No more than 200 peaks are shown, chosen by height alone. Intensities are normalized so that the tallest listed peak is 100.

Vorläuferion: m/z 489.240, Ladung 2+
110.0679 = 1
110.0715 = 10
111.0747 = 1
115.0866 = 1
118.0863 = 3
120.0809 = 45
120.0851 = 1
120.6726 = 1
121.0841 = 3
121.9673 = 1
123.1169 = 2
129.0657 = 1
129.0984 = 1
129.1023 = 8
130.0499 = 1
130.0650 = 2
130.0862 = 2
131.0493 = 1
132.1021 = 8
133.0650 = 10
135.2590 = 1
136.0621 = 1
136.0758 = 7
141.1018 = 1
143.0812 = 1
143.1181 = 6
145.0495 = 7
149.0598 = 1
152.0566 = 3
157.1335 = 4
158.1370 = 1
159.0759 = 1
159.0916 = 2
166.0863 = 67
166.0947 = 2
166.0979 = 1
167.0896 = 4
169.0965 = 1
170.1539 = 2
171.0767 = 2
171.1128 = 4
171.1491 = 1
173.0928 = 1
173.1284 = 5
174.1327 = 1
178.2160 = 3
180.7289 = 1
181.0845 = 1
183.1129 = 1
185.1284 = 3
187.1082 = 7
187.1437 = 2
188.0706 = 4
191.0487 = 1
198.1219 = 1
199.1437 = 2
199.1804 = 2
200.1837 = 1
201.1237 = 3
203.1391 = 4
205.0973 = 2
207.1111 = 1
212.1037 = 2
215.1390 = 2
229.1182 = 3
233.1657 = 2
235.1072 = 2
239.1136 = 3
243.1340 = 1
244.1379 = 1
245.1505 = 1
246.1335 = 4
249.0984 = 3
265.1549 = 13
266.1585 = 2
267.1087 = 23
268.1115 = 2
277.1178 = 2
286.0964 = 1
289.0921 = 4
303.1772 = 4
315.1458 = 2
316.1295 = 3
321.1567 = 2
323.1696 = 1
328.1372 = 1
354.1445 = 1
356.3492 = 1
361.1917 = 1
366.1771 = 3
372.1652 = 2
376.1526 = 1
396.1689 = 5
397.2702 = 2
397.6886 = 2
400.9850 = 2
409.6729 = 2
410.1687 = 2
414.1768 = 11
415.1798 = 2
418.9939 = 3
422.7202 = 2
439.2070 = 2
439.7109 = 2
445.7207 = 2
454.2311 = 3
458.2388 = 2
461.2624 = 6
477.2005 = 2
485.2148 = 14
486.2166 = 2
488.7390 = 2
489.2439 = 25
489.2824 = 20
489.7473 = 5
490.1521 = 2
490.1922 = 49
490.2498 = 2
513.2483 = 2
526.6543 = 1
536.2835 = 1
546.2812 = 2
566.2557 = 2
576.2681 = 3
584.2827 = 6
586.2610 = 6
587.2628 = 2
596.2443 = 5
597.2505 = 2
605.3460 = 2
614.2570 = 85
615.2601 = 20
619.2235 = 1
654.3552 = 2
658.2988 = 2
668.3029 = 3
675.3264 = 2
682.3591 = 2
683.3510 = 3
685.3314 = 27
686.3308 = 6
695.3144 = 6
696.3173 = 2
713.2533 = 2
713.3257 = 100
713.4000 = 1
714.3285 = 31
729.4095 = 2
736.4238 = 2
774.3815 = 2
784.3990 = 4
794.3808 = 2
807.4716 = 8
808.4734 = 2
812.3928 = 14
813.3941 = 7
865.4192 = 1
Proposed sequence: HEFAEVVF, probability 0.99
Theoretical neutral mass: 976.4654 Da
Share of listed intensity explained: 63%
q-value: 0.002
Protein: Transthyretin (TTR, O46375)
Precursor neutral mass: 976.465 Da
Stretches of unproven order: H1-E2
Peak assignments: 110.0715 [imm(H)]; 111.0747 [imm(H) isotope]; 120.0809 [imm(F)]; 121.0841 [imm(F) isotope]; 166.0863 [y(1)]; 167.0896 [y(1) isotope]; 171.1491 [int. VV-CO]; 199.1437 [int. VV]; 201.1237 [int. EV-CO]; 229.1182 [int. EV]; 239.1136 [a(2)]; 249.0984 [b(2)-H2O]; 265.1549 [y(2)]; 266.1585 [y(2) isotope]; 267.1087 [b(2)]; 268.1115 [b(2) isotope]; 277.1178 [int. EF]; 396.1689 [b(3)-H2O]; 414.1768 [b(3)]; 415.1798 [b(3) isotope]; 477.2005 [int. EFAE]; 485.2148 [b(4)]; 486.2166 [b(4) isotope]; 489.2439 [precursor^2+]; 489.7473 [precursor^2+ isotope]; 490.2498 [precursor^2+ 2nd isotope]; 586.2610 [a(5)]; 587.2628 [a(5) isotope]; 596.2443 [b(5)-H2O]; 597.2505 [b(5)-H2O isotope]; 614.2570 [b(5)]; 615.2601 [b(5) isotope]; 685.3314 [a(6)]; 686.3308 [a(6) isotope]; 695.3144 [b(6)-H2O]; 696.3173 [b(6)-H2O isotope]; 713.3257 [b(6)]; 714.3285 [b(6) isotope]; 784.3990 [a(7)]; 794.3808 [b(7)-H2O]; 812.3928 [b(7)]; 813.3941 [b(7) isotope]

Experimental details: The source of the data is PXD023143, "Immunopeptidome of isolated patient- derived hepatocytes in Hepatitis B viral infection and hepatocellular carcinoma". The biological material was derived from Homo sapiens. The sample: extract: HLA-I bound peptides (immunoprecipitation). These peptides were analyzed without prior protease digestion. Instrument and fragmentation method: Orbitrap Fusion Lumos, HCD.